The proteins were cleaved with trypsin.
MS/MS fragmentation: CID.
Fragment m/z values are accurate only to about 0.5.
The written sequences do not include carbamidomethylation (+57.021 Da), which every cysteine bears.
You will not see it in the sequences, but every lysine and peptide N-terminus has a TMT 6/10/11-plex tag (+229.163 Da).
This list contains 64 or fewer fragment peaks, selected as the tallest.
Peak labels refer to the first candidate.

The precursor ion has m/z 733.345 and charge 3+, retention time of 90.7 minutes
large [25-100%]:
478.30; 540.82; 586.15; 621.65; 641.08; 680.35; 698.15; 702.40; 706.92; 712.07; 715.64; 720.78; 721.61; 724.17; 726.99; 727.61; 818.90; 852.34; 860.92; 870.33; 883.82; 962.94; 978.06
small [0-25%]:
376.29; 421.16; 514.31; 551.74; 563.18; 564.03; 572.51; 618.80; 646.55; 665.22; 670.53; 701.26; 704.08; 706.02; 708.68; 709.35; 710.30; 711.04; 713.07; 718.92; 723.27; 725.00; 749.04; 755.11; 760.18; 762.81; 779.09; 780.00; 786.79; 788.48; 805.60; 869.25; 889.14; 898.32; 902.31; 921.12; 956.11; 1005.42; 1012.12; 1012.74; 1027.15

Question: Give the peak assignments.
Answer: 421.16 = y3+, 478.30 = y4+, 869.25 = y7+, 514.31 = y9++, 898.32 = b6+, 586.15 = b8++, 621.65 = b9++, 665.22 = b10++, 860.92 = b13++, 962.94 = b15++, 1012.74 = b16++, 727.61 = precursor-H2O+++

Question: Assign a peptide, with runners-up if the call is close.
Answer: DAGVYYCLASNNYGM(ox)VR - very strong

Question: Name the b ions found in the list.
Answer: b6, b8, b9, b10, b13, b15 and b16.

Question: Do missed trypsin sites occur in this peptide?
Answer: Count: 0.

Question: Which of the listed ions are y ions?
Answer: y3, y4, y7 and y9.

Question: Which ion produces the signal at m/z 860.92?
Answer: m/z 860.92 is labelled b13++, which refers to the first 13 residues (DAGVYYCLASNNY), charge 2+.